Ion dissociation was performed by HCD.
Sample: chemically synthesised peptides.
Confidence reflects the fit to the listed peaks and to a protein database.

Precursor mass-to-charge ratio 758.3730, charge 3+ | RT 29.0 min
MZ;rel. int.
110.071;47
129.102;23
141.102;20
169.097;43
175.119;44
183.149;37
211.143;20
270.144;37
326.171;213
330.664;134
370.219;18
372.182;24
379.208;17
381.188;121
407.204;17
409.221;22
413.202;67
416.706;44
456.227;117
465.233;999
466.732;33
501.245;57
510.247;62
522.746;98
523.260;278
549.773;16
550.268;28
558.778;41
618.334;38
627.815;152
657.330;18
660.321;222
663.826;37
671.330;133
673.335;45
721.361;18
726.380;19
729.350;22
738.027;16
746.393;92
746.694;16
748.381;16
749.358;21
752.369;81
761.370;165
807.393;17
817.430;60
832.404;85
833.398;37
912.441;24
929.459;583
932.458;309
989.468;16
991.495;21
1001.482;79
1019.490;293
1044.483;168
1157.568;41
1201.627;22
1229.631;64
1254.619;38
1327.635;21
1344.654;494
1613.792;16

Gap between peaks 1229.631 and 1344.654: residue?
The residue mass of aspartate (D) is 115.027, which matches the gap of 115.023.

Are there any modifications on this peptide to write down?
No modifications to list.

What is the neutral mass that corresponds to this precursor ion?
By the relation M = (m/z − 1.00728) × 3, M is 2272.097 Da.

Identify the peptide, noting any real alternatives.
VNRTFQADSPLDPATHGGAYR [confident]

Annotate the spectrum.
{"175.119": "y1", "409.221": "y3", "523.260": "y5", "660.321": "y6", "330.664": "y6^2", "761.370": "y7", "381.188": "y7^2", "832.404": "y8", "416.706": "y8^2", "929.459": "y9", "465.233": "y9^2", "1044.483": "y10", "522.746": "y10^2", "1157.568": "y11", "1254.619": "y12", "627.815": "y12^2", "671.330": "y13^2", "370.219": "b3", "618.334": "b5", "746.393": "b6", "817.430": "b7", "932.458": "b8", "466.732": "b8^2", "1019.490": "b9", "510.247": "b9^2", "558.778": "b10^2", "1229.631": "b11", "1344.654": "b12", "721.361": "b13^2", "1613.792": "b15", "807.393": "b15^2", "372.182": "y7-18^2", "456.227": "y9-18^2", "1001.482": "b9-18", "501.245": "b9-18^2", "549.773": "b10-18^2", "1327.635": "b12-17", "663.826": "b12-18^2", "991.495": "a9", "1201.627": "a11", "752.369": "precursor-18^3", "141.102": "internal-PA-28", "169.097": "internal-PA", "183.149": "internal-PL-28", "211.143": "internal-PL", "270.144": "internal-PAT", "326.171": "internal-PLD", "407.204": "internal-PATH", "413.202": "internal-DSPL", "110.071": "imm(H)"}

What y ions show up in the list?
y1, y3, y5, y6, y7, y8, y9, y10, y11, y12 and y13.